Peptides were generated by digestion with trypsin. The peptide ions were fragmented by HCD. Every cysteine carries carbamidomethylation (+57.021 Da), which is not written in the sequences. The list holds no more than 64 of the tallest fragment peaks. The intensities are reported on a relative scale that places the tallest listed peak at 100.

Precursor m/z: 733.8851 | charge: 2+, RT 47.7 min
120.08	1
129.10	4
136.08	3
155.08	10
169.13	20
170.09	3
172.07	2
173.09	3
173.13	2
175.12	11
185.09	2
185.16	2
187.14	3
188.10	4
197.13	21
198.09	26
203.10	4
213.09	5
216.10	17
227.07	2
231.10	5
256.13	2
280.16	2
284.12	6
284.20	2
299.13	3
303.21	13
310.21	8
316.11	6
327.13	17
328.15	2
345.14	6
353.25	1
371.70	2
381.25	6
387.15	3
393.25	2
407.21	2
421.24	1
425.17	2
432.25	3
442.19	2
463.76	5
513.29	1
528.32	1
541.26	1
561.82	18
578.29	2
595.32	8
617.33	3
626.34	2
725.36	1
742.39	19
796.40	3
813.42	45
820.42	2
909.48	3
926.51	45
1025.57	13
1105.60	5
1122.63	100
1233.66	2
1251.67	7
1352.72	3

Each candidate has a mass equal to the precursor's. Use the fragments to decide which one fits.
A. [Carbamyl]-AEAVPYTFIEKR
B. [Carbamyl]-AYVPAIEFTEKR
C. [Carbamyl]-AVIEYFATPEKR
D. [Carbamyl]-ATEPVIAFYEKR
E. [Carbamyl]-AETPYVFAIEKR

Best fit: D

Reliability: 99%
Ion assignments: imm(F) (120.08); imm(Y) (136.08); internal-PV-CO (169.13); y1 (175.12); a2 (188.10); internal-PV (197.13); b2-H2O (198.09); internal-TE-CO (203.10); internal-TE-H2O (213.09); b2 (216.10); internal-TE (231.10); internal-VIA (284.20); y2 (303.21); internal-PVI (310.21); b3-H2O (327.13); internal-TEP (328.15); b3 (345.14); internal-PVIA (381.25); y6++ (407.21); y3 (432.25); b4 (442.19); y7++ (463.76); y8++ (513.29); internal-PVIAF (528.32); b5 (541.26); y9++ (561.82); y4-NH3 (578.29); y4 (595.32); y10-H2O++ (617.33); y10++ (626.34); y5 (742.39); y6-NH3 (796.40); y6 (813.42); y7-NH3 (909.48); y7 (926.51); y8 (1025.57); y9-NH3 (1105.60); y9 (1122.63); y10-H2O (1233.66); y10 (1251.67); y11 (1352.72)